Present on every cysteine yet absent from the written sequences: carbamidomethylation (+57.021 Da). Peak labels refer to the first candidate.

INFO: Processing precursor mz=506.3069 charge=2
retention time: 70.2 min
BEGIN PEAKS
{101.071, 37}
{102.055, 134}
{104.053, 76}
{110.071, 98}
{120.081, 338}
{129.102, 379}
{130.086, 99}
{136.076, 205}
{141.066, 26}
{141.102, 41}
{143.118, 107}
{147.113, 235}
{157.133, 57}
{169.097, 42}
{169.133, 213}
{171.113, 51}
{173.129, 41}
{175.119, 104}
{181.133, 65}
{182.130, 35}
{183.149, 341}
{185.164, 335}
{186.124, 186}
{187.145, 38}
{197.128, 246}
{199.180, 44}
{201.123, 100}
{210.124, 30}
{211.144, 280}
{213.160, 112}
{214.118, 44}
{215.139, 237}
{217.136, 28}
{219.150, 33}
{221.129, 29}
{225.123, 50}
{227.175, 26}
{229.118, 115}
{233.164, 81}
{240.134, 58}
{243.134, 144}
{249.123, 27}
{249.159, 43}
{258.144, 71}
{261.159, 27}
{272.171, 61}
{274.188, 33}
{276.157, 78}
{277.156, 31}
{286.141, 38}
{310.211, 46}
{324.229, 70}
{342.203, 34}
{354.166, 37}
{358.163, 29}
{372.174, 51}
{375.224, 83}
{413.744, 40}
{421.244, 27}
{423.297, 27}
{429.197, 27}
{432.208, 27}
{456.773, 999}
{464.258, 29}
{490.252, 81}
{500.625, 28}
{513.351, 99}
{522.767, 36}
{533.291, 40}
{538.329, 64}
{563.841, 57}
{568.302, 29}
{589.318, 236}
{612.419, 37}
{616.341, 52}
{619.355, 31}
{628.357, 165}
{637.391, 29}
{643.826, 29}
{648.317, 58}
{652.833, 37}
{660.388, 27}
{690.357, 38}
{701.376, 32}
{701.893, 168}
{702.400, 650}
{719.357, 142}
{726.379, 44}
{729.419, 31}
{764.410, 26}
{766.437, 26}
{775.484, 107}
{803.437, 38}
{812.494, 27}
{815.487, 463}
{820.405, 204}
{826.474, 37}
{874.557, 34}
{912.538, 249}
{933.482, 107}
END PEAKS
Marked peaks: 102.055: imm(E), 129.102: y1-H2O, 130.086: y1-NH3, 147.113: y1, 169.133: a2, 197.128: b2, 258.144: y2-H2O, 276.157: y2, 310.211: b3, 324.229: int PLL, 375.224: y3, 423.297: b4, 456.773: y8^2, 490.252: y4, 589.318: y5, 637.391: b6, 702.400: y6, 815.487: y7, 912.538: y8
Putative IDs:
- VPLLVDVEK	high
Modifications: none
Bonds covered: 8 of 8
Order not shown by the fragments: none
Likely co-fragmented peptide: IVELELTADEKEK (3+), giving 213.160: b2, 342.203: b3, 533.291: y4, 648.317: y5, 719.357: y6, 820.405: y7, 933.482: y8

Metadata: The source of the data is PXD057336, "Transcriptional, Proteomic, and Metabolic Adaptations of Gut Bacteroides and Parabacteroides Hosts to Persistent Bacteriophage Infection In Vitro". The protease here was trypsin. Fragment spectra were generated by HCD and measured on Orbitrap Exploris 480.